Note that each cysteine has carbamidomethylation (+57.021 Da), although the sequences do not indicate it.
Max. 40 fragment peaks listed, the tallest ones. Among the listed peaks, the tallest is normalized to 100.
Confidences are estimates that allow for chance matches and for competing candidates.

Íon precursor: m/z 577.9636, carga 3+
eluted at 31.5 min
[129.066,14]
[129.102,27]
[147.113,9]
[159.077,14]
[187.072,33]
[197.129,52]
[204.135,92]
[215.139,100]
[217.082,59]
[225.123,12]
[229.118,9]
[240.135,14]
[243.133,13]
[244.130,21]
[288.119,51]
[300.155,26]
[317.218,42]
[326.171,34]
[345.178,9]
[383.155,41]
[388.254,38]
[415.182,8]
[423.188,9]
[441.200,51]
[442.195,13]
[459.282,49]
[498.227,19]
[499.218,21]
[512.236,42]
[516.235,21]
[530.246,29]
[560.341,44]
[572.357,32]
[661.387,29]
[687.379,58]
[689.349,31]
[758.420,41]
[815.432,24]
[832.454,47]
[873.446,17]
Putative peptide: EITDALDAAGNTTAAIGK (confidence 0.99)
Calculated monoisotopic mass: 1730.8687 Da
Precursor error: +0.2 ppm
Matched intensity: 68%
Source protein: H(+)-exporting diphosphatase (LMXM_30_1220, E9B1S0)
Residues: 561-578
Species: Leishmania mexicana
Observed mass: 1730.869 Da
Peak labels: 129.066: int. AG, 129.102: y1-H2O+, 147.113: y1+, 159.077: int. DA-CO, 187.072: int. DA, 204.135: y2+, 215.139: a2+, 217.082: int. TD, 225.123: b2-H2O+, 229.118: int. LD, 243.133: b2+, 244.130: int. TAA, 288.119: int. TDA, 300.155: int. DAL, 317.218: y3+, 326.171: b3-H2O+, 345.178: int. TTAA, 388.254: y4+, 415.182: int. DALD, 441.200: b4-H2O+, 512.236: b5-H2O+, 530.246: b5+, 560.341: y6+, 661.387: y7+, 815.432: y9-NH3+, 832.454: y9+

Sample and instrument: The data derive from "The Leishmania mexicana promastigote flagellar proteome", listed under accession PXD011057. Source organism: Leishmania mexicana MHOM/GT/2001/U1103. Proteins were subjected to digestion with trypsin. MS/MS acquired on Q Exactive.